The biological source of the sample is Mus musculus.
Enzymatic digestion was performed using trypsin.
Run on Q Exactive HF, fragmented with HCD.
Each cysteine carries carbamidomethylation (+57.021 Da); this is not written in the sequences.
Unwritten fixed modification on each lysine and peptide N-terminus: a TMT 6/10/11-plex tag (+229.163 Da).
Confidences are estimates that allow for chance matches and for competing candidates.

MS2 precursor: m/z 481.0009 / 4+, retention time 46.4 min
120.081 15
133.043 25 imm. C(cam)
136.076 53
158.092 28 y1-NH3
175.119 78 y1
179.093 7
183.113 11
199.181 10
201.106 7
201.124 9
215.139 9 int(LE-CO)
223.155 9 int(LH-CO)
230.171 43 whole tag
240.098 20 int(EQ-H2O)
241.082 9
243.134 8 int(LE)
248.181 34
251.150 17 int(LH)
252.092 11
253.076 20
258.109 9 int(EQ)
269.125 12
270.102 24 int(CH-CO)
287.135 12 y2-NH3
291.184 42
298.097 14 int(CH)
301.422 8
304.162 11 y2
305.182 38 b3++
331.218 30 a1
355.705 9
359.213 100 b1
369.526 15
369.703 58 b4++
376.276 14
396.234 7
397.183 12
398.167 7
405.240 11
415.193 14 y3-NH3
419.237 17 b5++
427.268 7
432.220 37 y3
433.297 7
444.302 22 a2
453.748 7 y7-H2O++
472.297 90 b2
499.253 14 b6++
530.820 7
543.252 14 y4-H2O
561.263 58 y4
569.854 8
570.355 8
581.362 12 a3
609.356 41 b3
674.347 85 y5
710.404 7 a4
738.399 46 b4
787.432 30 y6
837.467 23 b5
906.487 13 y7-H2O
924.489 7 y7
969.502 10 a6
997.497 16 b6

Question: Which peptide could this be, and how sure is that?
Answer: {"ELHEVCHLLEQER": "firm, 99%"}

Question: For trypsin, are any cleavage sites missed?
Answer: None present.

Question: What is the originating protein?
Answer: Rab GTPase-binding effector protein 1 (Rabep1, O35551), residues 258 to 270.

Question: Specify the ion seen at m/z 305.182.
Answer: That's b3++ at m/z 305.182, in other words the first 3 residues (ELH), charge 2+.